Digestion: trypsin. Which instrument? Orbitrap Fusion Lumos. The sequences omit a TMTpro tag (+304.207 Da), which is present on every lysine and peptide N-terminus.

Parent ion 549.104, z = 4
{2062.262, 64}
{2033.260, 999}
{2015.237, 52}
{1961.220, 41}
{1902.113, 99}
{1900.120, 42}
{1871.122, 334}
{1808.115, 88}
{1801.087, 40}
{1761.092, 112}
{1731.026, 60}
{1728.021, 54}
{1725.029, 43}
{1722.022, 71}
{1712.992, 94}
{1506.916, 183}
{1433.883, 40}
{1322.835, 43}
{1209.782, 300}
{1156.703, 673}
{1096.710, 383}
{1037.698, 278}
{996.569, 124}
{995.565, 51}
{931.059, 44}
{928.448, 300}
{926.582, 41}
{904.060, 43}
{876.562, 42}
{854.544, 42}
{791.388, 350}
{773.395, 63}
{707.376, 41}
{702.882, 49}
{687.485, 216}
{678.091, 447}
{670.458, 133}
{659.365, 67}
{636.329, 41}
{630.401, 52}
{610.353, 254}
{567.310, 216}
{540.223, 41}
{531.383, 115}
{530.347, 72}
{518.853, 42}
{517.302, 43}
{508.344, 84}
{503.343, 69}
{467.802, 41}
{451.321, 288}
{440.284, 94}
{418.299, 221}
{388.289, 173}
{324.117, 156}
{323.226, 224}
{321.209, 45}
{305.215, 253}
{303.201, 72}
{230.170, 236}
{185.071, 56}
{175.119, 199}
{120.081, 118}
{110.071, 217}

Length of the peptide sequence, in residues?
12 residues.

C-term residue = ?
Residue: lysine (K).

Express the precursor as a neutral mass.
Neutral mass: 2192.387 Da; formula: (m/z − 1.00728) × 4.

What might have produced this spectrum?
ILRPSIGDKPGK
Certainty: 99%

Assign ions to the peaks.
451.32 (y1); 508.34 (y2); 303.20 (y3(2+)); 1037.70 (y4); 1322.84 (y7); 1506.92 (y9); 418.30 (b1); 531.38 (b2); 687.49 (b3); 1156.70 (b8); 670.46 (b3-NH3); 854.54 (b5-NH3); 305.22 (cleaved tag)

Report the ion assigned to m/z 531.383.
m/z 531.383 is assigned as b2, that is, the first 2 residues (IL), charge 1+.

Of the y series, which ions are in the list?
y1, y2, y3, y4, y7 and y9.

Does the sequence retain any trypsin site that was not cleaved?
No, none.

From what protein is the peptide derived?
Adhesion G protein-coupled receptor F5 (Adgrf5, G5E8Q8), residues 1199 to 1210.